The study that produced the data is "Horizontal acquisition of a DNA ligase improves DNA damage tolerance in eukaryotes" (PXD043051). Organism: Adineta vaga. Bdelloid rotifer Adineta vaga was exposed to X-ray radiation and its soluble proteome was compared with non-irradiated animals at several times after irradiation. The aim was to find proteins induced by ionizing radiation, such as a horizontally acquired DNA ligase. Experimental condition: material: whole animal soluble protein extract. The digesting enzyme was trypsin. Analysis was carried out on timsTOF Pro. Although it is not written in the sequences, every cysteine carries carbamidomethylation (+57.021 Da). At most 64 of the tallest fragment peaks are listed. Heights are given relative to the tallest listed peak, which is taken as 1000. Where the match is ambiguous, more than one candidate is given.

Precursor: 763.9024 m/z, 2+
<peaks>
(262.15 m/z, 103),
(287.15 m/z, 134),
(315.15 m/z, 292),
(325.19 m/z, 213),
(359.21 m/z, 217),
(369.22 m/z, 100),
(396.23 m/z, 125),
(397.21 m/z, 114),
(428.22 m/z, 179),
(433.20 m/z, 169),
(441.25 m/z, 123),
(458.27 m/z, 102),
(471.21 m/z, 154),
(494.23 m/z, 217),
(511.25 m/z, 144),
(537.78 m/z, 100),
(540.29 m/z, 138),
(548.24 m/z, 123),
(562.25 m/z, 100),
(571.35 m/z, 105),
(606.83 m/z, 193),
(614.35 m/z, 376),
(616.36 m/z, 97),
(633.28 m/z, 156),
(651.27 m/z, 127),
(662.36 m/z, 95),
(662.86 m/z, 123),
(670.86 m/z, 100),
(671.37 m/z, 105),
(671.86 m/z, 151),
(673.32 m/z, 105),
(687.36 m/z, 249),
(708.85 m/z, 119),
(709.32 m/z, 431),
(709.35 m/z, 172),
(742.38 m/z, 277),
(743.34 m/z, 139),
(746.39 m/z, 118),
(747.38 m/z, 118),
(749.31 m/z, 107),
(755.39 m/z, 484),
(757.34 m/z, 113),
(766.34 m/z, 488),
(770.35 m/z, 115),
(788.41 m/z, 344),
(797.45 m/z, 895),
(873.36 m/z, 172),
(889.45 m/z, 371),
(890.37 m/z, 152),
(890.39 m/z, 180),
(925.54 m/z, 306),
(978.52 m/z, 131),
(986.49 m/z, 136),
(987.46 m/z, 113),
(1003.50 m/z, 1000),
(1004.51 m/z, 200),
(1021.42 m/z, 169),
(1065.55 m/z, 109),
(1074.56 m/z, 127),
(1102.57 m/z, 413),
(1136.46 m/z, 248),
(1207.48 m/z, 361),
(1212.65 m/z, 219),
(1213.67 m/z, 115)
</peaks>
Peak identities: 359.21 (y3); 458.27 (y4); 571.35 (y5); 797.45 (y7); 925.54 (y8); 1212.65 (y11); 606.83 (y11^2+); 670.86 (y12^2+); 315.15 (b2); 441.25 (y4-NH3); 662.36 (y12-NH3^2+); 287.15 (a2); 755.39 (parent-NH3^2+); 662.86 (y12-NH3^2+ iso1); 671.37 (y12^2+ iso1)
Interpretation: WQATDKPELVP[+15.9949]AR
Posterior probability: 0.60
Also possible: none of these (confidence 0.40)
Measured neutral mass: 1525.790 Da